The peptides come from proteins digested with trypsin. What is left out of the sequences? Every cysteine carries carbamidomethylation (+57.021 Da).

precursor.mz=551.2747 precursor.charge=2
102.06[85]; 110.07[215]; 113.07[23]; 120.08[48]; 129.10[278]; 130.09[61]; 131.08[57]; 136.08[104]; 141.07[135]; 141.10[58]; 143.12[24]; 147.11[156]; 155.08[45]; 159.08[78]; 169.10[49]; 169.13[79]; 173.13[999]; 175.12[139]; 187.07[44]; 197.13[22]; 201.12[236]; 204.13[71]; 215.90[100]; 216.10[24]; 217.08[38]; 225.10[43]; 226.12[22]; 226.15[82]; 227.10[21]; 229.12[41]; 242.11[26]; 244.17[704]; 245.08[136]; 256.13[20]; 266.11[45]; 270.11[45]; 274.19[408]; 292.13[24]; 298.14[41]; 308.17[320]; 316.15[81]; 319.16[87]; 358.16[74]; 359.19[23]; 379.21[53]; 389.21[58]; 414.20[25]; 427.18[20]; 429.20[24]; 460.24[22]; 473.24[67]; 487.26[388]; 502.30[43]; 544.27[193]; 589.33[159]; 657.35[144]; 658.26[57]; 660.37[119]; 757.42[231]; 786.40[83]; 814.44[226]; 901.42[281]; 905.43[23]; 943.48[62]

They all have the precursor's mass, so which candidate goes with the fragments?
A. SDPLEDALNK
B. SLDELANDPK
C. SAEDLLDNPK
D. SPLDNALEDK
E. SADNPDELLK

Answer: B
For the b and y ions, the match counts are 1 for A, 10 for B, 6 for C, 1 for D and 3 for E.

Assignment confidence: 99%
Fragment matches:
102.06 imm. E
129.10 y1-H2O
130.09 y1-NH3
147.11 y1
173.13 a2
201.12 b2
217.08 int(DE-CO)
226.15 y2-H2O
229.12 int(LD)
244.17 y2
245.08 int(DE)
298.14 b3-H2O
316.15 b3
358.16 int(LDE)
359.19 y3
414.20 int(LAND)
427.18 b4-H2O
429.20 int(DELA)
473.24 y4
544.27 y5
657.35 y6
786.40 y7
901.42 y8